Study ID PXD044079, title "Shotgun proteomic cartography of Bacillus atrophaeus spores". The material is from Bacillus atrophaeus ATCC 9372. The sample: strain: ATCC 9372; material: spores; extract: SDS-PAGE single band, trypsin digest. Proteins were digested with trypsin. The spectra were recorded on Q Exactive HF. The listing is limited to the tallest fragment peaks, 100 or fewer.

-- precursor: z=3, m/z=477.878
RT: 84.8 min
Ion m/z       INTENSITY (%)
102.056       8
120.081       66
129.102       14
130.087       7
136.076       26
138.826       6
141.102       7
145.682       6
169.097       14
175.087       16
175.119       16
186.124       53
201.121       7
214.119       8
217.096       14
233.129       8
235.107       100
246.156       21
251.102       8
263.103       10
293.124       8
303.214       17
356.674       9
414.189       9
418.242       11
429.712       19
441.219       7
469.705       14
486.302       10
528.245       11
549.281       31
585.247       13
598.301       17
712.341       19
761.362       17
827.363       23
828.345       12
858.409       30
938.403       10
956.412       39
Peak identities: 303.21 y(2), 418.24 y(3), 549.28 y(4), 712.34 y(5), 356.67 y(5) 2+, 827.36 y(6), 414.19 y(6) 2+, 956.41 y(7), 528.25 y(8) 2+, 263.10 b(2), 129.10 y(1)-H2O, 130.09 y(1)-NH3, 938.40 y(7)-H2O, 469.71 y(7)-H2O 2+, 235.11 a(2), 186.12 NV-CO internal, 214.12 NV internal, 102.06 immonium E, 120.08 immonium F, 136.08 immonium Y
Best match: DFNVEDYMDRK, probability 99%
Mods: none | Molecular formula: C61H90N16O22S | Calculated monoisotopic mass: 1430.6136 Da | Bonds covered: 8 of 10 | From protein: 3-oxoacyl-[acyl-carrier-protein] synthase 2 (BATR1942_03300, A0ABM5LV39) | Position in protein: 56-66 | Measured neutral mass: 1430.612 Da | Stretches of unproven order: D1-F2, R10-K11